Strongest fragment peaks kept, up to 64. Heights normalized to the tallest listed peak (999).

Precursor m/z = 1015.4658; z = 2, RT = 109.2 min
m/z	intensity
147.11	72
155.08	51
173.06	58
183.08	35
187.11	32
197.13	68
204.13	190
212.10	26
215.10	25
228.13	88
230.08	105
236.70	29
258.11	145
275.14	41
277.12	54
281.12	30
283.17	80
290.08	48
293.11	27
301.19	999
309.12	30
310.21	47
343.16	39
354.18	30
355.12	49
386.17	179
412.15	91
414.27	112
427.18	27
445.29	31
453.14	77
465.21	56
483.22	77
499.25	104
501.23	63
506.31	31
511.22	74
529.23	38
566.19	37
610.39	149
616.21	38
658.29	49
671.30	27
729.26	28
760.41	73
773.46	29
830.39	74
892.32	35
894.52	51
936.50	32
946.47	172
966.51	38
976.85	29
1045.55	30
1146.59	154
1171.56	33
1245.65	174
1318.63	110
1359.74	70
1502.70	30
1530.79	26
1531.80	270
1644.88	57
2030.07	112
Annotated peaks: 147.11 -> y1 +K, 204.13 -> y2 +G, 301.19 -> y3 +P, 414.27 -> y4 +I, 610.39 -> y6 +PV, 773.46 -> y7 +Y, 936.50 -> y8 +Y, 258.11 -> b3 +EAG, 529.23 -> b6 +DGV, 187.11 -> y2-NH3, 283.17 -> y3-H2O, 183.08 -> b2-H2O, 355.12 -> b4-H2O, 412.15 -> b5-H2O, 511.22 -> b6-H2O, 658.29 -> b7-H2O, 230.08 -> internal GDG, 310.21 -> internal PVI, 453.14 -> internal C[Carbamidomethyl]EY, 566.19 -> internal FEC[Carbamidomethyl]E, 616.21 -> internal C[Carbamidomethyl]EYY
Candidate: EAGDGVFEC[Carbamidomethyl]EYYPVIPGK
Confidence: 0.99
Calculated monoisotopic mass: 2028.9139 Da | Cleavages seen: 9 of 17 | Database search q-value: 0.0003 | Protein: Filamin-C (Flnc, D3ZHA0) | Taxon: Rattus norvegicus | Measured neutral mass: 2028.917 Da | Residues whose order the peaks leave open: E1-G3, D4-V6, F7-E10, P13-V14

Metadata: The sample derives from Rattus norvegicus. Digestion of the proteins employed trypsin. Source instrument: Q Exactive.